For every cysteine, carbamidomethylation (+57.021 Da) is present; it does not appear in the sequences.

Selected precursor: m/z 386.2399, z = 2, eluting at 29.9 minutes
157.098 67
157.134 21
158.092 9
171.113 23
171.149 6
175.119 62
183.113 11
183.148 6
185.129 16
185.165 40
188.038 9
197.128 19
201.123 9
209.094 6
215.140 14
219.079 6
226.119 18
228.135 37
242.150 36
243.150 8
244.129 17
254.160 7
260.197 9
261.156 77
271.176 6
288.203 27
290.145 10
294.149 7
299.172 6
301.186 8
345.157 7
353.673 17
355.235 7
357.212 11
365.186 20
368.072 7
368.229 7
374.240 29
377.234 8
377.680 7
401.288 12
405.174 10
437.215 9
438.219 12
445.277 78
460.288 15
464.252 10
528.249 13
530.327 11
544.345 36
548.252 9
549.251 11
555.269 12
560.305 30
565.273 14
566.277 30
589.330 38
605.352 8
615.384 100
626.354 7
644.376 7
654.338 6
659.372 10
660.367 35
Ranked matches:
#1 GVAVAINK | 0.99
Formula: C34H62N10O10 | Theoretical neutral mass: 770.4650 Da | Mass error: +0.3 ppm | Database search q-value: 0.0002 | Source protein: Sulfur oxygenase reductase (sor, O66762) | Location: 8-15 | Observed mass: 770.465 Da
Fragment annotation:
ion	m/z
y2+	261.156
y3+	374.240
y4+	445.277
y5+	544.345
y6+	615.384
b2+	157.098
b3+	228.135
y2-NH3+	244.129
y3-NH3+	357.212
prec-H2O++	377.234
internal-AVA	242.150
internal-AIN	299.172
internal-AVAI	355.235

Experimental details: Sample: Aquifex aeolicus. Recorded for this sample: strain: VF5; material: cells; medium: SME mineral medium with thiosulfate under H2/CO2; time: late exponential phase; extract: total protein extract (5% SDS), S-Trap digestion. The peptides result from digestion with trypsin. Spectra were recorded on Q Exactive using HCD fragmentation.